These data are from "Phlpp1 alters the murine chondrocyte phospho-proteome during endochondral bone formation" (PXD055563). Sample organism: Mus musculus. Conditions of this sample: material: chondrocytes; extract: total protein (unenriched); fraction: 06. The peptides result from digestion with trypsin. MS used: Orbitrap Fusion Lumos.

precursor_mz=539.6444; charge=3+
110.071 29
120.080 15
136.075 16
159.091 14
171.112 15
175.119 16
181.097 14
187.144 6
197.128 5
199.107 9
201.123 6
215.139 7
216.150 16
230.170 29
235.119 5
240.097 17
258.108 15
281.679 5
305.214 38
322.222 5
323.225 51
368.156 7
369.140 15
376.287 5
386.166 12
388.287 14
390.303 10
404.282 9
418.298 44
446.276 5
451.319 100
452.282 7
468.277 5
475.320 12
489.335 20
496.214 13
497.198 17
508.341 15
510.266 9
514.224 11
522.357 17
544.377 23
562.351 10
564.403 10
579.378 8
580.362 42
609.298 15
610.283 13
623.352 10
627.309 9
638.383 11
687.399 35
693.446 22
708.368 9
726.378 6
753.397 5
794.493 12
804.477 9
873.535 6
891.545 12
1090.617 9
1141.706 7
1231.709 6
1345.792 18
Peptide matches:
* QQEQLVPTLEK[+304.2071] - 0.98
Modifications: a TMTpro tag on K11; Chemical formula: C65[13C]7H122N16[15N]2O23; Calculated mass: 1615.9106 Da; Precursor mass error: +0.5 ppm; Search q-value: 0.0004; Protein match: Fatty acid synthase (Fasn, P19096); Observed mass: 1615.911 Da
Interpreted peaks:
ion	m/z
b2-NH3	240.10
y2-H2O++	281.68
tag ion	305.21
b3-H2O	368.16
b3-NH3	369.14
b3	386.17
y5++	446.28
y1	451.32
b4-H2O	496.21
b4-NH3	497.20
b4	514.22
y2-H2O	562.35
y2	580.36
b5-H2O	609.30
b5-NH3	610.28
b5	627.31
y3	693.45
b6-H2O	708.37
b6	726.38
y4	794.49
y5-H2O	873.54
y5	891.55